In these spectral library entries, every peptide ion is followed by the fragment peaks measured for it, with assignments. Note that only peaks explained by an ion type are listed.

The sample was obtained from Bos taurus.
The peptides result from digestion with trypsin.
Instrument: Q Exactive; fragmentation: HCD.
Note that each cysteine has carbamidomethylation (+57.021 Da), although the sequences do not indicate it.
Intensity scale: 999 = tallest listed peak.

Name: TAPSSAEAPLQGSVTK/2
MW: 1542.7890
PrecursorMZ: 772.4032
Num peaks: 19
145.097 87 a2
147.113 88 y1
157.097 100 PS-CO internal
185.092 200 PS internal
248.160 69 y2
254.114 105 PSS-H2O internal
272.123 95 PSS internal
472.202 153 PSSAE internal
491.283 123 y5
543.237 183 PSSAEA internal
677.348 92 y14-H2O^2
686.358 999 y14^2
829.478 788 y8
900.515 394 y9
1029.555 286 y10
1100.600 188 y11
1187.623 234 y12
1274.653 169 y13
1371.714 95 y14
Confidence: confident, 99%